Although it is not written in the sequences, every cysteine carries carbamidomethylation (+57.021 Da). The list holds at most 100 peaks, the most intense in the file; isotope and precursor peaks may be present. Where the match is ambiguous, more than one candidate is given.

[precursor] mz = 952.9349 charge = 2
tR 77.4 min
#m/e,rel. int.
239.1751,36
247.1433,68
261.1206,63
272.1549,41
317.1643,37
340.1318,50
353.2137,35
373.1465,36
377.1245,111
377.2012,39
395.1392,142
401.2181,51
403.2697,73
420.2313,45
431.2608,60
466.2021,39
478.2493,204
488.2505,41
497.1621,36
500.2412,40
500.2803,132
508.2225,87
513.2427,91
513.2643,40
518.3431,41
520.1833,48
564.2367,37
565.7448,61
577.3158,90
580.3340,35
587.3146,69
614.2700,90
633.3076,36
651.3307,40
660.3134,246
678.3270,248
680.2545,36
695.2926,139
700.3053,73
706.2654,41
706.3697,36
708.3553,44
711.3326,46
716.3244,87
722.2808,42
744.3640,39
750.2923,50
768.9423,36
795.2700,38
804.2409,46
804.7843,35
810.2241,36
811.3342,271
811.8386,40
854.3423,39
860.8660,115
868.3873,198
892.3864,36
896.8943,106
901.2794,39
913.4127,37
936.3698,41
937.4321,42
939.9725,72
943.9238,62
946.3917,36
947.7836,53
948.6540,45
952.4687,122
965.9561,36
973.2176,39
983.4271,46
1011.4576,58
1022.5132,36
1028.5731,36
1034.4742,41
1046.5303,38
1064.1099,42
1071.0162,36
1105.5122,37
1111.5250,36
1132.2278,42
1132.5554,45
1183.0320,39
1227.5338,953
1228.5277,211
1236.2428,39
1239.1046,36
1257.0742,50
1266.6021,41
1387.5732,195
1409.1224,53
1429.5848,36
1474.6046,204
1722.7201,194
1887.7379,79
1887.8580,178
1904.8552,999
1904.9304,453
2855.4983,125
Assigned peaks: 377.2012 is y3, 478.2493 is y4, 577.3158 is y5, 708.3553 is y6, 868.3873 is y7, 983.4271 is y8, 565.7448 is y9(2+), 1227.5338 is y10, 614.2700 is y10(2+), 1387.5732 is y11, 1474.6046 is y12, 811.3342 is y13(2+), 860.8660 is y14(2+), 431.2608 is b4, 678.3270 is b6, 500.2803 is b5-H2O, 660.3134 is b6-H2O, 403.2697 is a4, 943.9238 is parent-H2O(2+), 1904.8552 is parent, 377.1245 is int(FSC-H2O), 395.1392 is int(FSC), 520.1833 is int(CPFD), 750.2923 is int(PFDCMV), 811.8386 is y13(2+) iso1, 1228.5277 is y10 iso1
ID: IAVFSCPFDCMVTETK - near certain, 99%
Elemental formula: C83H129N19O26S3
Theoretical neutral mass: 1903.8518 Da
Precursor mass error: +1.8 ppm
Share of listed intensity explained: 53%
Cleavages seen: 12 of 15

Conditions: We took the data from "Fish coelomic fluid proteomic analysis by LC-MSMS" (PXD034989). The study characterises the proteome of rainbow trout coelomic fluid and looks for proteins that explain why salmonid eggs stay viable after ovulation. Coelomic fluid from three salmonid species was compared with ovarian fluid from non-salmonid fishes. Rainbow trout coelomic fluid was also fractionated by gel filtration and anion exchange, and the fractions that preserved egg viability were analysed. Proteins were cut into peptides with trypsin. MS instrument: timsTOF Pro.